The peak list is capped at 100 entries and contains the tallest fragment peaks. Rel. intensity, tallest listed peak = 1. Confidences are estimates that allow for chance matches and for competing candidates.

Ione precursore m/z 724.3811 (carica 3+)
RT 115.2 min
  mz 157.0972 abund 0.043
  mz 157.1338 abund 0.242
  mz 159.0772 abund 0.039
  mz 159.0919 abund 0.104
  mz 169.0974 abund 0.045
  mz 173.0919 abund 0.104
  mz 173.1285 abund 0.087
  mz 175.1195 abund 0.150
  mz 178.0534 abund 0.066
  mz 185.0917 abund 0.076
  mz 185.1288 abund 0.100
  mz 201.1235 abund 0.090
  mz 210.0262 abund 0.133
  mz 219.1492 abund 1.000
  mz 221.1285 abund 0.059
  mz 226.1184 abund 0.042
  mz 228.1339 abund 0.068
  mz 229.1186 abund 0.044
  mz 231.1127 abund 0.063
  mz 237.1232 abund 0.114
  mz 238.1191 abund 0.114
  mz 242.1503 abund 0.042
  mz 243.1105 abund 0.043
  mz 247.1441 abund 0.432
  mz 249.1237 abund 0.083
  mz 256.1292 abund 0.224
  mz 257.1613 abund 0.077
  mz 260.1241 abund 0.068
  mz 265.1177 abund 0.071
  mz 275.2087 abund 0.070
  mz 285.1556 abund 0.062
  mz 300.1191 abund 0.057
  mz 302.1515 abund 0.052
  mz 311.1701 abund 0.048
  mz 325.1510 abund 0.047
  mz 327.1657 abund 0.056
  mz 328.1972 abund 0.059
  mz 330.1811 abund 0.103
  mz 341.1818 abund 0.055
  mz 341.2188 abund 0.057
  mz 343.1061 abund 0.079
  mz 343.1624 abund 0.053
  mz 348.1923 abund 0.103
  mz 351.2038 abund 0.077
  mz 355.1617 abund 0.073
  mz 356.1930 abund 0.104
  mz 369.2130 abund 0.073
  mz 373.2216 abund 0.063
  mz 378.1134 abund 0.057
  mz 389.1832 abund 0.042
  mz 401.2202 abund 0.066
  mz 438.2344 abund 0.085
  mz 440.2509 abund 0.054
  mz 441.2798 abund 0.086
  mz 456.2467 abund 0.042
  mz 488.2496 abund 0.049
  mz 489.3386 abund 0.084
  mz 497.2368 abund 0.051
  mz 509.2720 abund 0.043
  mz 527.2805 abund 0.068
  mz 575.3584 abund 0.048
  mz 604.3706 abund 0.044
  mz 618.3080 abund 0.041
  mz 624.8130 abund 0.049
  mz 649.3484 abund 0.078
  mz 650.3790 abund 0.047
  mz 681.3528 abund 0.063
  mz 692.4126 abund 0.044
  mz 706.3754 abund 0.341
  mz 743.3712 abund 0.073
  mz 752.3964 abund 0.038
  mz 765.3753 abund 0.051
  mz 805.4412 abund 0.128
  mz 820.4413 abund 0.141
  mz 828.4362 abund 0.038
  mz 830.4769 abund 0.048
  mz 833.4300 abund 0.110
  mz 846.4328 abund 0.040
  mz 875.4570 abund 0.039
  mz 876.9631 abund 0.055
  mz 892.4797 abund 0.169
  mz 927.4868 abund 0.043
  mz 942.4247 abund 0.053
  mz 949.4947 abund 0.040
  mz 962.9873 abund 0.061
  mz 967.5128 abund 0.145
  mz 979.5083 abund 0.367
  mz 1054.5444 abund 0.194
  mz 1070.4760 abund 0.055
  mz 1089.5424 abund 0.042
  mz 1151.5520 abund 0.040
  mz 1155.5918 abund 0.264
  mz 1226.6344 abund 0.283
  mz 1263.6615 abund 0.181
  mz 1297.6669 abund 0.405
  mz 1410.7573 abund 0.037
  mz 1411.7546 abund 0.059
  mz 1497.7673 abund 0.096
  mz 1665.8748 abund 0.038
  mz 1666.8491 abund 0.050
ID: VFTASPASIAATSFSEDTLKK
Conf.: 99%
Other possibilities: none close
Modified residues: none
Molecular formula: C97H155N23O33
Intensity explained: 46%
Bond coverage: 15 of 20
Precursor neutral mass: 2170.121 Da
Order not shown by the fragments: V1-F2, P6-A7, S15-E16, T18-L19
Ions assigned: [(219.1492, "a2"), (238.1191, "internal ASP-H2O"), (247.1441, "b2"), (256.1292, "internal ASP"), (260.1241, "internal TAS"), (275.2087, "y2"), (327.1657, "internal ASPA"), (330.1811, "b3-H2O"), (343.1624, "internal SPAS"), (348.1923, "b3"), (369.2130, "internal PASI"), (401.2202, "b4-H2O"), (440.2509, "internal PASIA"), (488.2496, "b5-H2O"), (489.3386, "y4"), (604.3706, "y5"), (743.3712, "b8-H2O"), (820.4413, "y7"), (833.4300, "y16^2+"), (876.9631, "y17^2+"), (927.4868, "b10-H2O"), (949.4947, "y8-H2O"), (962.9873, "y19^2+"), (967.5128, "y8"), (1054.5444, "y9"), (1155.5918, "y10"), (1226.6344, "y11"), (1297.6669, "y12"), (1410.7573, "y13"), (1411.7546, "y13 isotope"), (1497.7673, "y14"), (1665.8748, "y16")]

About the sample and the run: The sample was sourced from Homo sapiens. The sample: material: reconstructed human epidermis; treatment: phthalic anhydride (13C). The protease used was trypsin. The instrument in this experiment was Q Exactive HF.